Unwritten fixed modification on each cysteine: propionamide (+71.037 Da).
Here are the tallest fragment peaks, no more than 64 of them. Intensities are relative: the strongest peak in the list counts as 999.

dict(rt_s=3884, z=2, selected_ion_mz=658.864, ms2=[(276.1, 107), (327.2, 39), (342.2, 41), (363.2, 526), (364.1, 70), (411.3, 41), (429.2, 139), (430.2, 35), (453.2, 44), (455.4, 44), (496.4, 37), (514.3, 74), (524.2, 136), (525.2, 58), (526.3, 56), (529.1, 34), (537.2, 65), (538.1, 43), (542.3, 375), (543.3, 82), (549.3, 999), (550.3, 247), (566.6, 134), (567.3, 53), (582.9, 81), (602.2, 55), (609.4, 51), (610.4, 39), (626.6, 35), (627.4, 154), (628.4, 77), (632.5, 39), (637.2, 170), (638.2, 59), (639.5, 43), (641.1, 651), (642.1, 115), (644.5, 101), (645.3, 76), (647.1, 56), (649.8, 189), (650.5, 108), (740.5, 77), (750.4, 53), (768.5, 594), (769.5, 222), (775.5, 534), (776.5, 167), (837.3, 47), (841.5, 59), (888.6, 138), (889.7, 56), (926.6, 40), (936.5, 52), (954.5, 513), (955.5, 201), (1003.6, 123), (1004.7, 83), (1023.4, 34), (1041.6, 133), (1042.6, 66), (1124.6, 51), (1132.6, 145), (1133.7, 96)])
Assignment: LAEDLILWSTR [99%]
Formula: C60H97N15O18
Calculated monoisotopic mass: 1315.7136 Da
Matched intensity: 72%
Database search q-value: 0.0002
Measured neutral mass: 1315.713 Da
Order not shown by the fragments: L1-A2, T10-R11
Ion assignments:
y(2) +TR	276.1
y(3) +S	363.2
y(4) +W	549.3
y(6) +IL	775.5
y(7) +L	888.6
y(8) +D	1003.6
y(9) +E	1132.6
b(4)	429.2
b(5) +L	542.3
b(7) +IL	768.5
b(8) +W	954.5
b(9) +S	1041.6
y(5)-H2O	644.5
b(4)-H2O	411.3
b(7)-H2O	750.4
b(8)-H2O	936.5
b(10)-H2O	1124.6
a(5)	514.3
a(6)	627.4
a(7)	740.5
a(8)	926.6
precursor-H2O++	649.8
y(3) 13C	364.1
b(4) 13C	430.2
b(5) 13C	543.3
y(4) 13C	550.3
b(7) 13C	769.5
y(6) 13C	776.5
y(7) 13C	889.7
b(8) 13C	955.5
y(8) 13C	1004.7
b(9) 13C	1042.6
y(9) 13C	1133.7

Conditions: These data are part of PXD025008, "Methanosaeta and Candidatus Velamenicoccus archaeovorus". Metaproteomics of a methanogenic limonene-degrading enrichment culture containing Methanosaeta and the Omnitrophica (OP3) epibiont Candidatus Velamenicoccus archaeovorus, to study its predatory metabolism. Two replicate cultures were split by differential centrifugation into three cell fractions (10kS cells, 100S aggregates, 100S cells), each separated by SDS-PAGE into 10 gel slices. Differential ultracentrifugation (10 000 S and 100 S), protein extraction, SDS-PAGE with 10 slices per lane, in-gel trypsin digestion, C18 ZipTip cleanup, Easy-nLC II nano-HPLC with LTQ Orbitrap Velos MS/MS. Experimental condition: run type: fraction series; organism: Methanosaeta and Candidatus Velamenicoccus archaeovorus (enrichment culture); material: cells; medium: methanogenic medium with limonene as carbon source; extract: 10 000 S pellet (10kS cells); fraction: gel slice 02. The protein sample was treated with trypsin for digestion. The measurements used LTQ Orbitrap Velos as the mass spectrometer and CID for fragmentation. Fragments were measured at unit resolution, so match them within 0.5 m/z.